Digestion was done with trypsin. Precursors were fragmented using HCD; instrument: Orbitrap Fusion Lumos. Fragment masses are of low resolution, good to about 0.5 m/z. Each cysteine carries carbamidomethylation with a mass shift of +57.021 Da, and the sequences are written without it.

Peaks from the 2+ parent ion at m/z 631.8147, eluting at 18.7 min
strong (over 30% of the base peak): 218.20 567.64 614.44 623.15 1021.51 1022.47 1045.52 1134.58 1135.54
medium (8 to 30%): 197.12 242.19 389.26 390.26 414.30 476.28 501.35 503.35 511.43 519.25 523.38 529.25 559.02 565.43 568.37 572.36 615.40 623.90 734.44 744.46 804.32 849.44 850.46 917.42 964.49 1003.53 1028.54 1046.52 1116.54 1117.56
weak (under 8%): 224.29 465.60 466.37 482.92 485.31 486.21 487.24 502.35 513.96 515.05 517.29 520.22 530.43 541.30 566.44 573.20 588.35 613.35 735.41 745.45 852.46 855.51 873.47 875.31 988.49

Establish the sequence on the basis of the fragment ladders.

With a charge of 2+, the precursor at m/z 631.8147 amounts to 1261.615 Da as a neutral molecule.

Take water plus a proton (19.018) as the start and read the y series from the C-terminus:
y2 218.20: +199.18 = a gap (could be A + K/Q, in either order)
y4 390.26: +172.06 = a gap (could be A + T, or D + G, in either order)
y5 519.25: +128.99 = E
y7 734.44: +215.19 = a gap (could be K/Q + S, or N + T, in either order)
y8 849.44: +115.00 = D
y9 964.49: +115.05 = D
y10 1021.51: +57.02 = G
y11 1134.58: +113.07 = L/I
Final y -> MH+: 128.04 = K/Q

Series: b; read from: N-terminus; start: a proton (1.007):
b2 242.19: +241.18 = a gap (could be K/Q + L/I, in either order)
b4 414.30: +172.11 = a gap (could be A + T, or D + G, in either order)
b5 529.25: +114.95 = D
b7 744.46: +215.21 = a gap (could be K/Q + S, or N + T, in either order)
b8 873.47: +129.01 = E
b10 1045.52: +172.05 = a gap (could be A + T, or D + G, in either order)
b11 1116.54: +71.02 = A
Spacing between the final b ion and MH+ minus water: 128.07 = K/Q

The steps fix (K/Q)LGDD[215.21]E[172.05]A(K/Q), where a mass stands for residues that they leave open. L is written for L/I.

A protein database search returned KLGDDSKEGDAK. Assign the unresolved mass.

- SK: calculated 215.127, observed 215.21
- GD: calculated 172.048, observed 172.05
Calculated mass 1261.615 Da; observed 1261.615 Da.

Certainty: near certain
Matched peaks:
218.20	y(2)
224.29	b(2)-H2O
242.19	b(2)
390.26	y(4)
414.30	b(4)
482.92	y(9)++
501.35	a(5)
511.43	y(10)++ or b(5)-H2O
519.25	y(5)
520.22	y(5) M+1
523.38	b(10)++
529.25	b(5)
530.43	b(5) M+1
559.02	b(11)++ or y(11)-H2O++
567.64	y(11)++
588.35	a(6)
623.15	p-H2O++
734.44	y(7)
735.41	y(7) M+1
744.46	b(7)
745.45	b(7) M+1
849.44	y(8)
850.46	y(8) M+1
855.51	b(8)-H2O
873.47	b(8)
964.49	y(9)
1003.53	y(10)-H2O
1021.51	y(10)
1022.47	y(10) M+1
1028.54	b(10)-NH3
1045.52	b(10)
1046.52	b(10) M+1
1116.54	b(11)
1134.58	y(11)
1135.54	y(11) M+1